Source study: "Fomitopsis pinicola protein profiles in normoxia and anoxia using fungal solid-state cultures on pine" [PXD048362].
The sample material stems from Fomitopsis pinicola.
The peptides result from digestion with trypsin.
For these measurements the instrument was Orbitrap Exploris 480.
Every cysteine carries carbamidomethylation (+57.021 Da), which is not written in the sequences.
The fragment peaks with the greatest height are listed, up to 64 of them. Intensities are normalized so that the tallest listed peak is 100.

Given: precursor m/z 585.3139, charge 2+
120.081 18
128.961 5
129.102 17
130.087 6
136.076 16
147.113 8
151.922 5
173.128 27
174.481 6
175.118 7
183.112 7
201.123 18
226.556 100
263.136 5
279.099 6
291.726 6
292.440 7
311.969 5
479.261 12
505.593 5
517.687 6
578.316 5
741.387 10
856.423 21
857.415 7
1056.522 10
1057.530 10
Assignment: LSIDYVNFAK
Reliability: almost certain, 99%
Monoisotopic mass: 1168.6128 Da
Error: +0.4 ppm
Cleavages seen: 6 of 9
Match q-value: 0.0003
From protein: Nuclear pore complex protein Nup85 (FOMPIDRAFT_148803, S8FIF6)
Position in protein: 99-108
Precursor neutral mass: 1168.613 Da
Peaks accounted for: F immonium at 120.081 | y1-H2O+ at 129.102 | y1-NH3+ at 130.087 | Y immonium at 136.076 | y1+ at 147.113 | a2+ at 173.128 | b2-H2O+ at 183.112 | b2+ at 201.123 | internal-DY at 279.099 | y4+ at 479.261 | y6+ at 741.387 | y7+ at 856.423 | y9+ at 1056.522 | y9+ isotope at 1057.530